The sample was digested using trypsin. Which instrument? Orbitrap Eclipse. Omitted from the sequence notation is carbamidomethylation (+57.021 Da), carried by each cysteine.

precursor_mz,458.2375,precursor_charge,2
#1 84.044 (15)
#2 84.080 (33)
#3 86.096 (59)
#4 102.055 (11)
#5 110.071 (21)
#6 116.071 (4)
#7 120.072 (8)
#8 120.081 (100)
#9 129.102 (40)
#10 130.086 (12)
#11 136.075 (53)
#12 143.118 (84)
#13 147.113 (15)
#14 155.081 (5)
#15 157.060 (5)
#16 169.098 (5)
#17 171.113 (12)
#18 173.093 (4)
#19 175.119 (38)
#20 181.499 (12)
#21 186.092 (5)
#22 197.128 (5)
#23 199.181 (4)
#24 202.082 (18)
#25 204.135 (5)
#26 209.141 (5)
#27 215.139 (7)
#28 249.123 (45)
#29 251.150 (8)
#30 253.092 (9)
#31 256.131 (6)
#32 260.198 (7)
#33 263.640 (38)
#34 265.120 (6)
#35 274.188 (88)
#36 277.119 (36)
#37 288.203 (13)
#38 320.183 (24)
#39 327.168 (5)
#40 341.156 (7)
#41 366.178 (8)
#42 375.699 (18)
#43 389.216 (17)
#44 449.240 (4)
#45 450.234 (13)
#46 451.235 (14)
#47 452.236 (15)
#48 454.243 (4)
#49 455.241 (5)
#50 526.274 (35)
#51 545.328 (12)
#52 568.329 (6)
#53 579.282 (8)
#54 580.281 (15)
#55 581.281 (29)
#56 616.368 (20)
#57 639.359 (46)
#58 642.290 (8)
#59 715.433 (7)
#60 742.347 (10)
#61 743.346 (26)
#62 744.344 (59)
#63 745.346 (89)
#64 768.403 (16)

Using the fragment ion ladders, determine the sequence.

The precursor's neutral mass is 914.460 Da, given m/z 458.2375 and charge 2+.

y series read C-terminus first; origin at water plus a proton (19.018):
y1 175.119: +156.101 = R
y2 274.188: +99.069 = V
y3 389.216: +115.028 = D
y4 526.274: +137.058 = H
y5 639.359: +113.085 = L/I
y6 768.403: +129.044 = E
Subtracting the last y ion from MH+: 147.06 = F

Series: b; read from: N-terminus; start: a proton (1.007):
b2 277.119: +276.112 = a gap, perhaps E + F
b 642.290: +365.171 = an open gap
Remainder from the last b ion to MH+ minus water: 255.17 = a gap, perhaps R + V

Match = FELHDVR, mass (calc.) = 914.461 Da. The steps do not tell L from I, so the letters chosen there are not shown by the ladders.

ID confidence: very high
Fragment assignments:
84.04,imm. E-H2O
86.10,imm. L/I
102.06,imm. E
110.07,imm. H
120.08,imm. F
175.12,y1
249.12,a2
251.15,int LH
253.09,int HD
263.64,y4^2
274.19,y2
277.12,b2
320.18,y5^2
366.18,int LHD
375.70,y6-H2O^2
389.22,y3
526.27,y4
639.36,y5
642.29,b5
768.40,y6